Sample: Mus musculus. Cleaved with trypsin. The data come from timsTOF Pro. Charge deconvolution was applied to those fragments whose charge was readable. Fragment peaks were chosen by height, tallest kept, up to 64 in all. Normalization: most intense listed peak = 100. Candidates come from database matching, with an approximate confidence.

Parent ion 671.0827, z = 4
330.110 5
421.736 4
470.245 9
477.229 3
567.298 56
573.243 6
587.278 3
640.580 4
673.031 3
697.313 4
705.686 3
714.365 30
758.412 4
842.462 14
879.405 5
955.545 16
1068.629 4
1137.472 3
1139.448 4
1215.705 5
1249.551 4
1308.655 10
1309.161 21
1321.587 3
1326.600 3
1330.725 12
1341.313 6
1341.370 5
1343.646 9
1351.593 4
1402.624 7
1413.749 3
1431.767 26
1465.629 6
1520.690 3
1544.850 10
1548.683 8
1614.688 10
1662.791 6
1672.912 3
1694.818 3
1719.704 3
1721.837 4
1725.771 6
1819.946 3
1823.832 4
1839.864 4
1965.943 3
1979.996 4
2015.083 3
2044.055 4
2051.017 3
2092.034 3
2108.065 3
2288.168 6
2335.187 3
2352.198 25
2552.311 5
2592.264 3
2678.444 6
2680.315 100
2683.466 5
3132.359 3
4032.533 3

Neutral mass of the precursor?
In daltons, 2680.302, from (m/z − 1.00728) × 4.

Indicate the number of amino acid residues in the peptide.
Length: 22 residues.

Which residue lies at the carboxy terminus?
Arginine, R.

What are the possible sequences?
(pyro)-QAM(ox)PFKC(cam)M(ox)QLTDFILKFPHSAR
Chance of being right: 99%

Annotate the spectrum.
b3 (330.110) | y7++ (421.736) | y4 (470.245) | y5 (567.298) | y6 (714.365) | y7 (842.462) | y8 (955.545) | y9 (1068.629) | y10 (1215.705) | y11 (1330.725) | b11 (1351.593) | y12-H2O (1413.749) | y12 (1431.767) | y13 (1544.850) | y14 (1672.912) | y15 (1819.946) | b15 (1839.864) | y16 (1979.996) | b17-CH4SO (2051.017) | y17 (2108.065) | y19-NH3 (2335.187) | y19 (2352.198)

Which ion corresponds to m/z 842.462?
The peak at m/z 842.462 belongs to y7, i.e. the last 7 residues (KFPHSAR), charge 1+.

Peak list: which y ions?
y4, y5, y6, y7, y8, y9, y10, y11, y12, y13, y14, y15, y16, y17 and y19.